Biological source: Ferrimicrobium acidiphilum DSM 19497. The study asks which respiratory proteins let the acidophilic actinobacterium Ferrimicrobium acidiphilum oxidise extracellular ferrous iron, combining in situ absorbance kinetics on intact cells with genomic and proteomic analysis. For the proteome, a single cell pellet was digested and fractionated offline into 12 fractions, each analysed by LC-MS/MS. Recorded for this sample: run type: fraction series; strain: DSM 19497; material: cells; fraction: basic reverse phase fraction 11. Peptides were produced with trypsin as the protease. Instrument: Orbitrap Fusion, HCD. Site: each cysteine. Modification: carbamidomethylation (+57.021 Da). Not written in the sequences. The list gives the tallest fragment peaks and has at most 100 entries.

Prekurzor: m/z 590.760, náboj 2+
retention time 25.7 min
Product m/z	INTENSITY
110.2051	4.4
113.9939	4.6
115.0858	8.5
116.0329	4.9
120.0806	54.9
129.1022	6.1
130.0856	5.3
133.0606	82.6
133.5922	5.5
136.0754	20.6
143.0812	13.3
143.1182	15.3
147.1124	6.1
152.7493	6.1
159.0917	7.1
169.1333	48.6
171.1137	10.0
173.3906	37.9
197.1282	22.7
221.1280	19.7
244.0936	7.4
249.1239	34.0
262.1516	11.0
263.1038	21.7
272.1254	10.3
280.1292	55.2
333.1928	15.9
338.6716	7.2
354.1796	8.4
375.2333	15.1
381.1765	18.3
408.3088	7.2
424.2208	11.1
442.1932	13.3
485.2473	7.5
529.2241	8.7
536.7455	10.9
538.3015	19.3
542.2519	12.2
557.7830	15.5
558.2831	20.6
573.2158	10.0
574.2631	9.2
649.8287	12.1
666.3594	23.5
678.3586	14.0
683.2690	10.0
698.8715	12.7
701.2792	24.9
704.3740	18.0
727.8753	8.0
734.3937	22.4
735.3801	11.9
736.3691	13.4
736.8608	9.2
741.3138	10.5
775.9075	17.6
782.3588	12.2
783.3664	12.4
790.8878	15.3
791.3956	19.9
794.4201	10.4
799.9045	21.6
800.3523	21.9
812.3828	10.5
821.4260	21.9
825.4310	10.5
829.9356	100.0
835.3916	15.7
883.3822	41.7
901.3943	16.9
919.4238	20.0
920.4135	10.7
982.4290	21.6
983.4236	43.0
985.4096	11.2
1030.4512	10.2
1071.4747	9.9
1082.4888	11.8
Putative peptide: AAEEGDQVTFN, secure
PTMs: none | Formula: C49H73N13O21 | Monoisotopic mass: 1179.5044 Da | Share of listed intensity explained: 29% | Organism: Ferrimicrobium acidiphilum | Neutral mass: 1179.505 Da | Termini: one end was not made by the enzyme
Annotated peaks: 133.0606 [y1+], 280.1292 [y2+], 381.1765 [y3+], 143.0812 [b2+], 272.1254 [b3+], 573.2158 [b6+], 701.2792 [b7+], 800.3523 [b8+], 901.3943 [b9+], 116.0329 [y1-NH3+], 263.1038 [y2-NH3+], 683.2690 [b7-H2O+], 883.3822 [b9-H2O+], 1030.4512 [b10-H2O+], 115.0858 [a2+], 120.0806 [immonium F]